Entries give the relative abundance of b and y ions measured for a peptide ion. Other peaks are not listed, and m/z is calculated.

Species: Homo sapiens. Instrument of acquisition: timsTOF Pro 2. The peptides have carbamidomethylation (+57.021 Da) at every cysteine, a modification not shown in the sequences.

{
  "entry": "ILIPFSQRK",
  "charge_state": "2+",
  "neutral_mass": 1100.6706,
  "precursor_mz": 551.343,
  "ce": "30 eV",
  "peakList": [[227.175, 41, "b2"], [340.259, 49, "b3"], [671.413, 36, "b6"], [762.426, 100, "y6"], [799.471, 24, "b7"], [875.510, 34, "y7"], [988.594, 22, "y8"]]
}

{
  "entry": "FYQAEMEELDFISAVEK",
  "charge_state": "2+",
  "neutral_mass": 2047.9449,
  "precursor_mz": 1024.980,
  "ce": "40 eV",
  "peakList": [[276.155, 76, "y2"], [375.224, 62, "y3"], [446.261, 62, "y4"], [510.235, 74, "b4"], [533.293, 98, "y5"], [639.277, 82, "b5"], [646.377, 34, "y6"], [770.318, 75, "b6"], [793.445, 100, "y7"], [899.360, 49, "b7"], [1021.556, 11, "y9"], [1028.403, 31, "b8"], [1141.487, 30, "b9"], [1403.582, 22, "b11"], [1410.682, 49, "y12"], [1539.725, 63, "y13"]]
}

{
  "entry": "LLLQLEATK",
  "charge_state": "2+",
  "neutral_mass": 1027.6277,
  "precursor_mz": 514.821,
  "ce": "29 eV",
  "peakList": [[227.175, 16, "b2"], [248.160, 8, "y2"], [319.198, 10, "y3"], [340.259, 10, "b3"], [448.240, 13, "y4"], [468.318, 11, "b4"], [561.324, 26, "y5"], [581.402, 5, "b5"], [689.383, 76, "y6"], [710.445, 7, "b6"], [802.467, 100, "y7"], [915.551, 56, "y8"]]
}

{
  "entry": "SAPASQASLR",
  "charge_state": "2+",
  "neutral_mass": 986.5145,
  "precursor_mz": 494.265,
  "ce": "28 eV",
  "peakList": [[256.129, 9, "b3"], [327.166, 16, "b4"], [375.235, 21, "y3"], [414.198, 20, "b5"], [446.272, 8, "y4"], [574.331, 41, "y5"], [661.363, 70, "y6"], [700.326, 15, "b8"], [732.400, 100, "y7"], [813.410, 4, "b9"], [829.453, 63, "y8"]]
}

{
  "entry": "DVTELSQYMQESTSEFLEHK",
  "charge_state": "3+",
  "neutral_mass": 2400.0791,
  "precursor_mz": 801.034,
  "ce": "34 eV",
  "peakList": [[215.103, 46, "b2"], [284.172, 47, "y2"], [316.150, 32, "b3"], [445.193, 48, "b4"], [526.298, 31, "y4"], [539.264, 27, "y9^2+"], [558.277, 41, "b5"], [645.309, 15, "b6"], [667.815, 57, "y11^2+"], [673.367, 12, "y5"], [733.335, 67, "y12^2+"], [773.368, 24, "b7"], [814.867, 21, "y13^2+"], [878.896, 56, "y14^2+"], [889.441, 8, "y7"], [922.412, 46, "y15^2+"], [936.431, 18, "b8"], [978.954, 61, "y16^2+"], [990.489, 15, "y8"], [1043.475, 29, "y17^2+"], [1077.521, 6, "y9"], [1093.999, 100, "y18^2+"], [1206.564, 58, "y10"]]
}

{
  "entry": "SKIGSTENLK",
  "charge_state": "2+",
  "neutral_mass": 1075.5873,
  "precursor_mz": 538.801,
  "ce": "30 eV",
  "peakList": [[216.134, 8, "b2"], [260.197, 3, "y2"], [329.218, 18, "b3"], [374.240, 3, "y3"], [386.240, 2, "b4"], [473.272, 2, "b5"], [503.282, 3, "y4"], [574.320, 3, "b6"], [604.330, 7, "y5"], [691.362, 15, "y6"], [703.362, 2, "b7"], [748.384, 100, "y7"], [817.405, 6, "b8"], [861.468, 91, "y8"], [930.489, 3, "b9"], [989.563, 1, "y9"]]
}

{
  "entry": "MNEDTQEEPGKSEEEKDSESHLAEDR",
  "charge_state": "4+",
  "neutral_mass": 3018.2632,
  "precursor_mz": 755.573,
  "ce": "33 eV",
  "peakList": [[375.133, 53, "b3"], [490.160, 7, "b4"], [490.226, 38, "y4"], [708.323, 38, "y12^2+"], [719.266, 32, "b6"], [772.845, 42, "y13^2+"], [802.823, 36, "b14^2+"], [827.401, 36, "y7"], [837.366, 100, "y14^2+"], [880.882, 34, "y15^2+"], [973.440, 33, "y17^2+"], [977.352, 30, "b8"], [1021.967, 47, "y18^2+"], [1096.942, 48, "b19^2+"], [1151.009, 45, "y20^2+"], [1158.502, 34, "y10"]]
}

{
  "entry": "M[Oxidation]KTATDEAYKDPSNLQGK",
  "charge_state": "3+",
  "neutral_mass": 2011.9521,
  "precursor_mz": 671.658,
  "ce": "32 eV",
  "peakList": [[332.193, 45, "y3"], [372.206, 30, "y7^2+"], [377.185, 28, "b3"], [445.277, 42, "y4"], [448.222, 27, "b4"], [493.767, 26, "y9^2+"], [549.270, 18, "b5"], [575.299, 34, "y10^2+"], [610.817, 34, "y11^2+"], [635.785, 70, "b11^2+"], [646.352, 14, "y6"], [664.297, 31, "b6"], [675.338, 36, "y12^2+"], [727.827, 36, "b13^2+"], [743.405, 28, "y7"], [783.376, 29, "y14^2+"], [784.849, 25, "b14^2+"], [793.340, 27, "b7"], [818.894, 100, "y15^2+"], [841.391, 36, "b15^2+"], [858.432, 29, "y8"], [864.377, 28, "b8"], [869.418, 56, "y16^2+"], [905.420, 11, "b16^2+"], [933.466, 27, "y17^2+"], [933.931, 22, "b17^2+"], [986.527, 27, "y9"], [1027.440, 29, "b9"], [1149.590, 29, "y10"], [1155.535, 6, "b10"], [1270.562, 21, "b11"]]
}

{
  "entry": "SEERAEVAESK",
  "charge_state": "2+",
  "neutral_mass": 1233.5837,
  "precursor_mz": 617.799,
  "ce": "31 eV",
  "peakList": [[217.082, 54, "b2"], [234.145, 100, "y2"], [346.124, 56, "b3"], [363.187, 53, "y3"], [434.225, 35, "y4"], [533.293, 45, "y5"], [573.263, 42, "b5"], [662.336, 33, "y6"], [702.305, 29, "b6"], [733.373, 34, "y7"], [801.374, 65, "b7"], [872.411, 35, "b8"], [1001.453, 89, "b9"], [1018.516, 55, "y9"], [1088.485, 32, "b10"]]
}

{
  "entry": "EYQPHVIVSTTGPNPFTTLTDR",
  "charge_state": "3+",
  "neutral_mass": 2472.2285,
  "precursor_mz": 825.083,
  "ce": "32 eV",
  "peakList": [[293.113, 43, "b2"], [391.194, 31, "y3"], [421.172, 20, "b3"], [475.751, 40, "y8^2+"], [504.278, 23, "y4"], [581.299, 98, "y10^2+"], [605.325, 11, "y5"], [609.809, 40, "y11^2+"], [655.283, 39, "b5"], [656.830, 31, "b12^2+"], [660.333, 31, "y12^2+"], [706.373, 22, "y6"], [710.857, 38, "y13^2+"], [754.352, 5, "b6"], [754.373, 52, "y14^2+"], [762.378, 52, "b14^2+"], [803.907, 37, "y15^2+"], [810.904, 19, "b15^2+"], [853.441, 29, "y7"], [860.449, 28, "y16^2+"], [867.436, 9, "b7"], [884.439, 31, "b16^2+"], [934.963, 24, "b17^2+"], [950.494, 100, "y8"], [966.504, 26, "b8"], [978.513, 23, "y18^2+"], [1053.536, 17, "b9"], [1064.537, 4, "y9"], [1092.552, 17, "b20^2+"], [1154.584, 18, "b10"], [1161.590, 18, "y10"], [1218.611, 20, "y11"], [1255.632, 28, "b11"], [1312.653, 4, "b12"], [1319.659, 5, "y12"], [1523.749, 12, "b14"]]
}

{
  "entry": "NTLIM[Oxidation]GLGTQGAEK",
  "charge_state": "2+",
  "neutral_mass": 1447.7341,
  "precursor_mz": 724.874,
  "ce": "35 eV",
  "peakList": [[216.098, 16, "b2"], [329.182, 48, "b3"], [442.266, 100, "b4"], [532.273, 13, "y5"], [633.320, 8, "y6"], [646.323, 14, "b6"], [759.407, 18, "b7"], [1007.483, 35, "y10"], [1102.556, 36, "b11"], [1120.567, 18, "y11"]]
}

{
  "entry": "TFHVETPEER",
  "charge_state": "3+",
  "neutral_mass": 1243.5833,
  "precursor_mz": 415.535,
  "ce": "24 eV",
  "peakList": [[304.162, 16, "y2"], [386.182, 31, "b3"], [433.204, 63, "y3"], [485.251, 46, "b4"], [498.741, 16, "y8^2+"], [530.257, 100, "y4"], [614.293, 38, "b5"], [631.305, 17, "y5"], [715.341, 16, "b6"], [760.347, 11, "y6"], [859.416, 29, "y7"]]
}